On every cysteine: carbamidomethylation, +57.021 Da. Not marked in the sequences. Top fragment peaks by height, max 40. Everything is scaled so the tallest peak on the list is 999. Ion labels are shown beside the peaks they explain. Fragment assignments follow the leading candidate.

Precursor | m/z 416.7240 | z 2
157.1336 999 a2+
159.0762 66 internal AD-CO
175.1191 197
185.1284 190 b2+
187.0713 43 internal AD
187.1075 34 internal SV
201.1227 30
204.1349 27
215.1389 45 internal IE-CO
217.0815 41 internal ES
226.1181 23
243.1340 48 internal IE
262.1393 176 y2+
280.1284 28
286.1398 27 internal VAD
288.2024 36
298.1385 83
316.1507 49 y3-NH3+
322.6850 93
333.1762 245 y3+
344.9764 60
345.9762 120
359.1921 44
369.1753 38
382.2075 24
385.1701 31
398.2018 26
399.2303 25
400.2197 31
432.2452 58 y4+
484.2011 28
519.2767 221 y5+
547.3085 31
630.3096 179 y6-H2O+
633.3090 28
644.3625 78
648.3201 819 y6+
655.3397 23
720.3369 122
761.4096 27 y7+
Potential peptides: {"AIESVADK": "99%"}
Mods: none
Elemental formula: C35H61N9O14
Share of listed intensity explained: 73%
Cleavages seen: 6 of 7

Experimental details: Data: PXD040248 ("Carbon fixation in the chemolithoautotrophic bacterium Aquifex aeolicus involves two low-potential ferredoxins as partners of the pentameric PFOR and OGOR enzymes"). The sample analysed here came from Aquifex aeolicus. Conditions of this sample: strain: VF5; material: cells; medium: SME mineral medium with H2/CO2 and thiosulfate; time: late exponential phase; extract: soluble fraction. Cleaved with trypsin. Data were collected with HCD fragmentation on Q Exactive.